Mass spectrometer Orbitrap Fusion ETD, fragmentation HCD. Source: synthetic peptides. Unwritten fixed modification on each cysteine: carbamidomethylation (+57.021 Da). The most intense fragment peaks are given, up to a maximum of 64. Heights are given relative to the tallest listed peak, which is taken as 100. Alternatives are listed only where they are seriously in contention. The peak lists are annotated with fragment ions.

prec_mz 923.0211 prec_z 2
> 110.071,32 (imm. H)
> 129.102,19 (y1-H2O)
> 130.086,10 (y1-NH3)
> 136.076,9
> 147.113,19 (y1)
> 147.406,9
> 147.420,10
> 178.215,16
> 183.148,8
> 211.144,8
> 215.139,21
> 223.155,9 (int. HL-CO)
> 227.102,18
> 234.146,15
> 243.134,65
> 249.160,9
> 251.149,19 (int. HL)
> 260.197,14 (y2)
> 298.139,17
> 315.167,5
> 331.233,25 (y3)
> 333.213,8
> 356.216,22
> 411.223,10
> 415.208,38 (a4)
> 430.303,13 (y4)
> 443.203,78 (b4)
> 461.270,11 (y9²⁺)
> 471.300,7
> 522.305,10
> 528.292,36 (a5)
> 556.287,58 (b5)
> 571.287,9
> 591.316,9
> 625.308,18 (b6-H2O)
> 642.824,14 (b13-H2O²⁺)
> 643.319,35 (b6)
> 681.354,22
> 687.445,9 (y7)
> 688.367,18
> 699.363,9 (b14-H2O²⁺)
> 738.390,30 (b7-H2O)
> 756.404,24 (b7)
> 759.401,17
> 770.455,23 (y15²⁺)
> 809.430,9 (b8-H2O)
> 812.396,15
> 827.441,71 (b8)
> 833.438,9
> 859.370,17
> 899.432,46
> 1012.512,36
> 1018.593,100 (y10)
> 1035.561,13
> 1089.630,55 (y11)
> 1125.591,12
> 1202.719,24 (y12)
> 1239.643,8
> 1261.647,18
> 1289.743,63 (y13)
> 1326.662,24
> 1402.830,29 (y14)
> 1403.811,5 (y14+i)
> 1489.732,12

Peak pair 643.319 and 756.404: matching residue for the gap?
The two peaks differ by 113.085; this matches leucine or isoleucine (L/I), residue mass 113.084.

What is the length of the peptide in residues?
18 amino acid residues.

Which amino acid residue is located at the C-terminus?
Lysine (K)

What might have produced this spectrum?
SFAHLSLAPSFGSLVALK
P(correct): 99%
Could also be: none

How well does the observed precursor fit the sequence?
That is an error of +4.3 ppm, since the calculated m/z is 923.0171.

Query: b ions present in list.
b4, b5, b6, b7 and b8.